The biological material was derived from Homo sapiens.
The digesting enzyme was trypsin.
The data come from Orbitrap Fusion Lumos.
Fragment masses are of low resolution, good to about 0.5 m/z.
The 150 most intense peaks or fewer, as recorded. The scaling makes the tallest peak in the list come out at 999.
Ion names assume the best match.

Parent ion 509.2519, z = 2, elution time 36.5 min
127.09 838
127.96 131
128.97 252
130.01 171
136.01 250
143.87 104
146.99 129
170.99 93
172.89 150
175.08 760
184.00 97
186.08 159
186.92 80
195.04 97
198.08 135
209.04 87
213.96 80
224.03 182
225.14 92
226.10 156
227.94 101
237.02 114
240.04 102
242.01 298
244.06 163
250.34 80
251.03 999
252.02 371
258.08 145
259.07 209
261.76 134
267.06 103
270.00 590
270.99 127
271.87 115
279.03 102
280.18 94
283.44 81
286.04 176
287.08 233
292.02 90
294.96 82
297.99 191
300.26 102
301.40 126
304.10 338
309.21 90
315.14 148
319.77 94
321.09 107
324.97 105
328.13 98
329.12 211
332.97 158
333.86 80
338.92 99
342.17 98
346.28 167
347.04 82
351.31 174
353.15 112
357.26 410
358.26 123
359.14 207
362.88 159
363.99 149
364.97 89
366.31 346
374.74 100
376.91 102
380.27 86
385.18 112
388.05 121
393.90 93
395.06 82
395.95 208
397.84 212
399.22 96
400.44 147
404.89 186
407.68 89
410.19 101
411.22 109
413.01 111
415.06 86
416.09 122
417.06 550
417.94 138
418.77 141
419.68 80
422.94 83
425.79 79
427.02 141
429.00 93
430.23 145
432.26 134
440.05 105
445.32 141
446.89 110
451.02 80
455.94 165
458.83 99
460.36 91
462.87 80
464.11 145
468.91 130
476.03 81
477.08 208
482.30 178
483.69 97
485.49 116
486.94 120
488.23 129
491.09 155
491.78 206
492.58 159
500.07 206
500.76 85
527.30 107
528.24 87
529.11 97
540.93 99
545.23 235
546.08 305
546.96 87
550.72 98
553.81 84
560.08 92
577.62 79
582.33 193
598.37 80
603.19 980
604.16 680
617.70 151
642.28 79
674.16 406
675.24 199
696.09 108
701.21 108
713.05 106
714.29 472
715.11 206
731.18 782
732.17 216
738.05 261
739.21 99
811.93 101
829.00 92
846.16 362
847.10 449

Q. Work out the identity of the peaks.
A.
175.08  y1
259.07  b2
304.10  y2
415.06  b3
417.06  y3
417.94  y3 M+1
546.08  y4
546.96  y4 M+1
603.19  y5
714.29  b6
715.11  b6 M+1

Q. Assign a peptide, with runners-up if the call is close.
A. EERGELER (0.95)

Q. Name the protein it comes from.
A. Dystrophin (DMD, P11532), residues 3501 to 3508 (shared; other genes: 1).

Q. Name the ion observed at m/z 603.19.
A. m/z 603.19: y5, the last 5 residues (GELER), charge 1+.

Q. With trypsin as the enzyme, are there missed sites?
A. 1 altogether: after R3.

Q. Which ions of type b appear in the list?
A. b2, b3 and b6.